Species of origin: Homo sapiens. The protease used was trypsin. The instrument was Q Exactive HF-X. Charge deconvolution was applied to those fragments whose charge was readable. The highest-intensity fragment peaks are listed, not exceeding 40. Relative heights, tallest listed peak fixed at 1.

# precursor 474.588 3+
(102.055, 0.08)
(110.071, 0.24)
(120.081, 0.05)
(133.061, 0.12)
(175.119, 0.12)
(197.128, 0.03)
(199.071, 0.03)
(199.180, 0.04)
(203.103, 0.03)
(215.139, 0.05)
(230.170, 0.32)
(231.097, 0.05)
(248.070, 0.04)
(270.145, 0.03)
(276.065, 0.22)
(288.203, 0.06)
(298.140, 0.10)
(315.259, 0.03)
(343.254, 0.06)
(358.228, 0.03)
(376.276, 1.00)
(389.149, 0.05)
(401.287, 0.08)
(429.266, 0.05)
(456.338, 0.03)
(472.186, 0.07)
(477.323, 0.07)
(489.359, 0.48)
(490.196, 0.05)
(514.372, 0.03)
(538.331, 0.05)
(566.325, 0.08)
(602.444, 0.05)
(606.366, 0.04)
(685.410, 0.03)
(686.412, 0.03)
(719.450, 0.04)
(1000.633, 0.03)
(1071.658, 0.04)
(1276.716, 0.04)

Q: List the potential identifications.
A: {"DC[Carbamidomethyl]LTESNLIK[TMT6plex]": 0.99}

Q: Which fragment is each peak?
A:
mz,ion
102.055,E immonium
197.128,internal LT-H2O
203.103,internal TE-CO
215.139,internal LT
230.170,whole tag
231.097,internal TE
248.070,a2
276.065,b2
376.276,y1
389.149,b3
472.186,b4-H2O
489.359,y2
490.196,b4
602.444,y3